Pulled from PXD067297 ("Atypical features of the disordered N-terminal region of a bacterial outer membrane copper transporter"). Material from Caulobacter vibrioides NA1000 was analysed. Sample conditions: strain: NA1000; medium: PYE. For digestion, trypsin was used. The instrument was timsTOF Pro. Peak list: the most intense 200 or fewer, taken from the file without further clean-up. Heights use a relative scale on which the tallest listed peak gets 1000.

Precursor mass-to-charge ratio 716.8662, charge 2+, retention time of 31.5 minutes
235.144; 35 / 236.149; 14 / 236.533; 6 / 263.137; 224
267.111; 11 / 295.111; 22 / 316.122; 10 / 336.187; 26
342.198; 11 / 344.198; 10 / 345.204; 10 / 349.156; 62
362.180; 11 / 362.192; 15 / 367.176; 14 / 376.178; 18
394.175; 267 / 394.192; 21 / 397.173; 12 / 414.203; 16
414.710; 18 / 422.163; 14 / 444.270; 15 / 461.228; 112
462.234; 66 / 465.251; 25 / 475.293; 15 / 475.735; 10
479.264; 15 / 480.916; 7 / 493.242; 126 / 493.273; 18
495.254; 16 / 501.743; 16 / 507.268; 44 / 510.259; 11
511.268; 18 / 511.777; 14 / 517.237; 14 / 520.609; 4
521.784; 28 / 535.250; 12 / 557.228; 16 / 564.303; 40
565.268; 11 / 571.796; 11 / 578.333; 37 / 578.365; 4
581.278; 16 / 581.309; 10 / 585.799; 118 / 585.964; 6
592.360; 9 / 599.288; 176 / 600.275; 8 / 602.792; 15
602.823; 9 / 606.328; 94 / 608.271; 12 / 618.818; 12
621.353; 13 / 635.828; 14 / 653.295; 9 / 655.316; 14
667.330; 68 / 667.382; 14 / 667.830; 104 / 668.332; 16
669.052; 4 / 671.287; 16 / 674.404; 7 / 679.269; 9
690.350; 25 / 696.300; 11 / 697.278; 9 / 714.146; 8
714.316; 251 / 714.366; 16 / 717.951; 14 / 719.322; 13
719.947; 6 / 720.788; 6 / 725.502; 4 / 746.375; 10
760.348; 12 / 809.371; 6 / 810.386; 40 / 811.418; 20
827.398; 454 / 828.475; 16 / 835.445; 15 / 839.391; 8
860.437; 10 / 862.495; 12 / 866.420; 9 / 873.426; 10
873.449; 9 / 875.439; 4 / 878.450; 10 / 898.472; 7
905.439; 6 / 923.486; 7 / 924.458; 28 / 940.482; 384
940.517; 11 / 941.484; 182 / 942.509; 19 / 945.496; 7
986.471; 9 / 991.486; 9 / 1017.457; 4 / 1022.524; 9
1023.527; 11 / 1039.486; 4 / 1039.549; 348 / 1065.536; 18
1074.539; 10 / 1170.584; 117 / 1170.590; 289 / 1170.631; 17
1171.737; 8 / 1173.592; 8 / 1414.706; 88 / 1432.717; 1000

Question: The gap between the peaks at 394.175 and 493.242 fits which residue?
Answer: Measured gap 99.067 versus residue mass 99.068: a match to valine (V).

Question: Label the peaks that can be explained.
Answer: y5 (599.288), y6 (714.316), y7 (827.398), y7²⁺ (414.203), y8 (940.482), y9 (1039.549), y10 (1170.590), y10²⁺ (585.799), y11²⁺ (667.330), b2 (263.137), b3 (394.175), b4 (493.242), b5 (606.328), y5-H2O (581.278), y6-H2O (696.300), y9-NH3 (1022.524), y9-H2O²⁺ (511.268), a2 (235.144), a4 (465.251), a5 (578.333), p (1432.717), int. YM (295.111), int. MVL (344.198), a2 isotope (236.149), y11²⁺ isotope (667.830), y11²⁺ 2nd isotope (668.332), y8 isotope (941.484), y9-NH3 isotope (1023.527)

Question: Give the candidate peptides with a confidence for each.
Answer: VYMVLIDHTGER (secure)

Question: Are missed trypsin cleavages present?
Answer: Zero missed sites.

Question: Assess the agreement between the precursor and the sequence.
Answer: Computed m/z 716.8663, giving -0.1 ppm error.